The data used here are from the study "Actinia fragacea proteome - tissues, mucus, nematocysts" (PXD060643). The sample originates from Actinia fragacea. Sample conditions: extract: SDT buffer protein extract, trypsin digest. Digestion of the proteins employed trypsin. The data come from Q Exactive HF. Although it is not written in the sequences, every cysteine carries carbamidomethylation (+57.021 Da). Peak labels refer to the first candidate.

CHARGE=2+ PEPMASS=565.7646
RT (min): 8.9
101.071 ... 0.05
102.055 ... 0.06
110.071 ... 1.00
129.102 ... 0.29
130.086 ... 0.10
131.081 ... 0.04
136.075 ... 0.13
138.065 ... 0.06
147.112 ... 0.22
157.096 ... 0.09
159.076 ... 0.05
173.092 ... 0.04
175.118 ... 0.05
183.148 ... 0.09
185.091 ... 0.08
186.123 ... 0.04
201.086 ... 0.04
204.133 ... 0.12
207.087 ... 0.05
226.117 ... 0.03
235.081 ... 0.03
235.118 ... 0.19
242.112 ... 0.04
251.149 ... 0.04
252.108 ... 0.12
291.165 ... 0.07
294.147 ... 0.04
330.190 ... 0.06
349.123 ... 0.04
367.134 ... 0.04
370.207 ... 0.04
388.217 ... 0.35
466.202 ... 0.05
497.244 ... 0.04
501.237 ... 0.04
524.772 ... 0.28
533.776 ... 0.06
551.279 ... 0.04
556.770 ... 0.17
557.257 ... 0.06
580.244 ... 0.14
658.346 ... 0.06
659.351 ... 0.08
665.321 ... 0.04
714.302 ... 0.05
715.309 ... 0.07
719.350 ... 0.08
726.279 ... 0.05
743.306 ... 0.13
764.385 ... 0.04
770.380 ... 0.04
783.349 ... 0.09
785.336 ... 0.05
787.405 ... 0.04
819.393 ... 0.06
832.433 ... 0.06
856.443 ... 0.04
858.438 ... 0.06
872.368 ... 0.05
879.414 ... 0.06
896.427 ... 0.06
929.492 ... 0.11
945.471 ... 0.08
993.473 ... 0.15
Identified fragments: 110.071 [imm(H)] | 129.102 [y1-18] | 130.086 [y1-17] | 136.075 [imm(Y)] | 147.112 [y1] | 157.096 [int(PS-28)] | 185.091 [int(PS)] | 186.123 [y2-18] | 204.133 [y2] | 235.081 [b2-17] | 242.112 [int(PSG)] | 252.108 [b2] | 291.165 [y3] | 349.123 [b3-18] | 367.134 [b3] | 370.207 [y4-18] | 388.217 [y4] | 466.202 [b4] | 551.279 [y5] | 580.244 [b5] | 665.321 [y6] | 715.309 [a6] | 726.279 [b6-17] | 743.306 [b6] | 764.385 [y7] | 879.414 [y8]
Assignment: HNDVNYPSGK (firm)
PTMs: none; Chemical formula: C48H71N15O17; Mass error: -0.5 ppm; Protein: von Willebrand factor-like (LOC116300689, A0A6P8IFE2)